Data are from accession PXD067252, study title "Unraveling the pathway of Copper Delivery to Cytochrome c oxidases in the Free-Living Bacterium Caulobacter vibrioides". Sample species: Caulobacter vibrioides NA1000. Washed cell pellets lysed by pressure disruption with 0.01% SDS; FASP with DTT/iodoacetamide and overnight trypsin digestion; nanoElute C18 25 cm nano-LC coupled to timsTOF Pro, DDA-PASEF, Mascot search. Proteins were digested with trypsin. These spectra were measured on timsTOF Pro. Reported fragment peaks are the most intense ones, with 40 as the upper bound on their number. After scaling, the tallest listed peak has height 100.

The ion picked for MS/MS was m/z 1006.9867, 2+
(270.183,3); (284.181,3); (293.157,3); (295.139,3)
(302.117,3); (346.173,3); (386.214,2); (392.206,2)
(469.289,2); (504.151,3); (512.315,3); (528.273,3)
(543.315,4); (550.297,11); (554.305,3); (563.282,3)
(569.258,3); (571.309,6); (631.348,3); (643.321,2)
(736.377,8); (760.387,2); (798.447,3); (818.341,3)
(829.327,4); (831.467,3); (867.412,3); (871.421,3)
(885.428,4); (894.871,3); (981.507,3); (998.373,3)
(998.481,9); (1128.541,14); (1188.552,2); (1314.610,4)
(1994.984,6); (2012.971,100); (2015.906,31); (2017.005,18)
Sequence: IGVDSVEGQGSTFWFEVR - strong, 90%
Elemental formula: C91H133N23O29
Precursor mass error: -2.5 ppm
Cleavages seen: 5 of 17
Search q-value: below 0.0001
Protein's organism: Caulobacter vibrioides
Ions assigned:
| m/z | ion |
|---|---|
| 550.297 | y4 |
| 736.377 | y5 |
| 1128.541 | y9 |
| 270.183 | b3 |
| 571.309 | b6 |
| 885.428 | b9 |
| 867.412 | b9-H2O |
| 543.315 | a6 |
| 998.481 | precursor-NH3++ |
| 2012.971 | precursor |